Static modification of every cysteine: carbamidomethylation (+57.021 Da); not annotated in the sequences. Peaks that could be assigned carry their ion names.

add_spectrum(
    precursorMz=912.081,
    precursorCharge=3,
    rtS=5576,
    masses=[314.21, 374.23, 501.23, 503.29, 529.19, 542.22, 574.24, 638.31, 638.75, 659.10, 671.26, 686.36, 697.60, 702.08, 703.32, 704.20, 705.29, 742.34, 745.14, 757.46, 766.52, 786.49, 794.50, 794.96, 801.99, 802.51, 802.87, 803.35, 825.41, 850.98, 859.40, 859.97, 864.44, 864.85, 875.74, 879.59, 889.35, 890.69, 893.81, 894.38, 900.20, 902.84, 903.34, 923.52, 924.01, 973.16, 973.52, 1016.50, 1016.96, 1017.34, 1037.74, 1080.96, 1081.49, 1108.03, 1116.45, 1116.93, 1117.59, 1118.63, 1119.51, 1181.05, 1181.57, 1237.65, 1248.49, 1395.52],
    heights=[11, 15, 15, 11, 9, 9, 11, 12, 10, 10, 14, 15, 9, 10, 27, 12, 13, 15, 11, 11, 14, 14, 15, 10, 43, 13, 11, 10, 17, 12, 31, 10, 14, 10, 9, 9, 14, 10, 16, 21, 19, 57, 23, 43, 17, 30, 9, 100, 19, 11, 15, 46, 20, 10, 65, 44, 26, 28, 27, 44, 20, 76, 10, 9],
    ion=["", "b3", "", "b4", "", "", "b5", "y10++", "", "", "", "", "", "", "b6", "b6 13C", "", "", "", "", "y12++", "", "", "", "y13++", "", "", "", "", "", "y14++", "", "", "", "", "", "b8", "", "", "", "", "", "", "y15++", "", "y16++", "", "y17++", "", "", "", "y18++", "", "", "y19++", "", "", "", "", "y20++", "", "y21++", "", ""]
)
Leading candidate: MELEAESVQDAQQALQDREEQMR (confidence 99%)
Modifications: none
Chemical formula: C109H180N34O44S2
Calculated mass: 2733.2334 Da
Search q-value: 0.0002
Observed mass: 2733.221 Da

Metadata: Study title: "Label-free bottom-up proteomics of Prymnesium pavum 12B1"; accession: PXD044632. In terms of species, the sample is from Prymnesium parvum. Conditions of this sample: strain: 12B1; material: lyophilized cell pellet; extract: tryptic peptides (urea/SDS lysate). Digestion of the proteins employed trypsin. Mass spectrometer: Orbitrap Fusion. Fragmentation method: CID. MS2 resolution: low (0.5 m/z tolerance).